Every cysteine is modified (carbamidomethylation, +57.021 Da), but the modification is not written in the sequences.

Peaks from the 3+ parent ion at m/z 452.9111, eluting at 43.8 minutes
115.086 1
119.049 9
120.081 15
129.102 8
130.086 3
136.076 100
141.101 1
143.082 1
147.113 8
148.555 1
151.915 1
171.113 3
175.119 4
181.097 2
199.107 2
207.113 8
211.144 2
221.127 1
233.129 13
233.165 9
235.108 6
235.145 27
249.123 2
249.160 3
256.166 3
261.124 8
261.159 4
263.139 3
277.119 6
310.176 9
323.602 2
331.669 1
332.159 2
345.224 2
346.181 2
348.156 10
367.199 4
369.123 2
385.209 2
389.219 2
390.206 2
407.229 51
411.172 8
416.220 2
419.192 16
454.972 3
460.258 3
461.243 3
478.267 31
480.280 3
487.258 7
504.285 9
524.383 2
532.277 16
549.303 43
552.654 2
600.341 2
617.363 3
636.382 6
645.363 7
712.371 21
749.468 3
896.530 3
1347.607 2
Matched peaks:
147.11,y1
310.18,y2
407.23,y3
478.27,y4
549.30,y5
712.37,y6
261.16,b2
390.21,b3
461.24,b4
532.28,b5
645.36,b6
129.10,y1-H2O
130.09,y1-NH3
389.22,y3-H2O
460.26,y4-H2O
233.17,a2
504.29,a5
617.36,a6
115.09,int AA-CO
143.08,int AA
207.11,int YA-CO
233.13,int PY-CO
235.11,int YA
249.12,int FQ[Deamidated]-CO
256.17,int AAL
261.12,int PY
277.12,int FQ[Deamidated]
332.16,int APY
348.16,int FQ[Deamidated]A
385.21,int Q[Deamidated]AAL
419.19,int FQ[Deamidated]AA
120.08,imm. F
136.08,imm. Y
Candidate peptides:
  IFQ[Deamidated]AALYAAPYK (confident)
Mods: deamidation on Q3
Chemical formula: C67H97N13O17
Theoretical neutral mass: 1355.7125 Da
Precursor error: -0.8 ppm
Share of listed intensity explained: 79%
Backbone bonds with an ion: 10 of 11
Protein's organism: Homo sapiens
Order not fixed by the main ion series: I1-F2

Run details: Material from Homo sapiens was analysed. enzyme=trypsin. Precursor fragmentation: HCD.